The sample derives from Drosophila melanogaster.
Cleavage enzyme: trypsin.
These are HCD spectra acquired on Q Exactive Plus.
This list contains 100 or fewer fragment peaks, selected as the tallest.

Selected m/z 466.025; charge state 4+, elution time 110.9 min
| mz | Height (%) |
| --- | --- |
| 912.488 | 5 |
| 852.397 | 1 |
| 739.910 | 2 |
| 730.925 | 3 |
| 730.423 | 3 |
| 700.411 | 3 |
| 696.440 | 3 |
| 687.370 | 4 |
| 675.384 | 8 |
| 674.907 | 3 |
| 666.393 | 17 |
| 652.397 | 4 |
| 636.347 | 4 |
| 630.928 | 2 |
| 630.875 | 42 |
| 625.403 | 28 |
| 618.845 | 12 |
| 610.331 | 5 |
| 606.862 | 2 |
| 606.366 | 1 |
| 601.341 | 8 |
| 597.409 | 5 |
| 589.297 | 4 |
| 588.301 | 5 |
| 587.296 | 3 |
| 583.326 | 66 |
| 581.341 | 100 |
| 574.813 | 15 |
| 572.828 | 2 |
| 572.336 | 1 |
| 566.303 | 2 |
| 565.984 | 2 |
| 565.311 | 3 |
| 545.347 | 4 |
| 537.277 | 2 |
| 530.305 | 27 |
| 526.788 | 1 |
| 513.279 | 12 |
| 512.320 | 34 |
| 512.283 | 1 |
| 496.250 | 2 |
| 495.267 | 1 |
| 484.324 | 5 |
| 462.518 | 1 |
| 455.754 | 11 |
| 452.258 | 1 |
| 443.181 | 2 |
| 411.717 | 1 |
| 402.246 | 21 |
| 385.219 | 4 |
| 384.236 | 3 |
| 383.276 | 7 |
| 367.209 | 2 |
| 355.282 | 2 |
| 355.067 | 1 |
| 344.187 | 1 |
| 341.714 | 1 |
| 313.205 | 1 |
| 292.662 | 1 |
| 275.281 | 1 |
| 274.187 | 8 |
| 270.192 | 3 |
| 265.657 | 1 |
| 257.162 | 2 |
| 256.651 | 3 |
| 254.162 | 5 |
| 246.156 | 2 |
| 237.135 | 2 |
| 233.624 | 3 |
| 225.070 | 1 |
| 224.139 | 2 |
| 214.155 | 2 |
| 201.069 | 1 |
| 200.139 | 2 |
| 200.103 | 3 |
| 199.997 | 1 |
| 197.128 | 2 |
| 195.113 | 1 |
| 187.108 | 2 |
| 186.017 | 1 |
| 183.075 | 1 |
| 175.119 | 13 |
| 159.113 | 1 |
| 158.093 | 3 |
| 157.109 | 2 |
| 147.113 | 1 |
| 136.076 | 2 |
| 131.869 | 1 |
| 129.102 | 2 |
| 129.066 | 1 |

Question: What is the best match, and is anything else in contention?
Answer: RLLELAPRPDVAQQVR, probability 99%

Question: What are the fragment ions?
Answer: 175.12 (y1), 274.19 (y2), 402.25 (y3), 530.31 (y4), 265.66 (y4++), 601.34 (y5), 700.41 (y6), 912.49 (y8), 583.33 (y10++), 618.85 (y11++), 675.38 (y12++), 739.91 (y13++), 270.19 (b2), 383.28 (b3), 512.32 (b4), 625.40 (b5), 313.21 (b5++), 696.44 (b6), 581.34 (b10++), 630.88 (b11++), 666.39 (b12++), 730.42 (b13++), 157.11 (y1-H2O), 158.09 (y1-NH3), 257.16 (y2-NH3), 384.24 (y3-H2O), 385.22 (y3-NH3), 513.28 (y4-NH3), 292.66 (y5-NH3++), 574.81 (y10-NH3++), 610.33 (y11-NH3++), 572.34 (b10-H2O++), 572.83 (b10-NH3++), 355.28 (a3), 484.32 (a4), 597.41 (a5), 200.10 (int. AQ), 254.16 (int. PR), 565.31 (int. PRPDV), 636.35 (int. PRPDVA), 730.93 (b13++ isotope)

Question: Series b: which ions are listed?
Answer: b2, b3, b4, b5, b6, b10, b11, b12 and b13.

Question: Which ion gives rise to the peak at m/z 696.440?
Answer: At m/z 696.440 the ion is b6, which denotes the first 6 residues (RLLELA), charge 1+.

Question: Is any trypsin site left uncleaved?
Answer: The sequence shows 1: after R1.

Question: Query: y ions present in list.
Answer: y1, y2, y3, y4, y5, y6, y8, y10, y11, y12 and y13.